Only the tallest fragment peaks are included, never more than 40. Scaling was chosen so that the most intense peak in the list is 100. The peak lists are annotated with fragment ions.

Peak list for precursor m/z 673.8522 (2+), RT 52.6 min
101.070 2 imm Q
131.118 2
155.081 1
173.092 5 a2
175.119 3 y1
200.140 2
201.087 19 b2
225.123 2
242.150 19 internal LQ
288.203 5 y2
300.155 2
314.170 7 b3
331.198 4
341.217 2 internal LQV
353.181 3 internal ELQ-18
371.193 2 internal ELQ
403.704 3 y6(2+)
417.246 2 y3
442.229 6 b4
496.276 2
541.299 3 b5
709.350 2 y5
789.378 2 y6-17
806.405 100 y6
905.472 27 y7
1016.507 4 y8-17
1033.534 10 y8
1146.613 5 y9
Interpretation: AELQVPYEELR
Probability correct: 0.99
Precursor error: +1.5 ppm
Intensity explained: 94%
Backbone bonds with an ion: 8 of 10
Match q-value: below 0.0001
Protein: Transcription elongation factor Spt6 (SMACR_06525, A0A8S8ZCZ9)
Location: 1063-1073
Taxon: Sordaria macrospora
Neutral mass: 1345.690 Da
Stretches of unproven order: A1-E2, Y7-E8

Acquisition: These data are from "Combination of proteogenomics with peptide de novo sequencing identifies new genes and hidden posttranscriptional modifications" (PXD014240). Species of origin: Sordaria macrospora. Sample details: strain: R19027 (wild type); genotype: wild type; genome: PRJNA391581; material: mycelium; time: 7 days; medium: BMM liquid medium; method: trypsin digestion, pH 8. Protease for the digest: trypsin.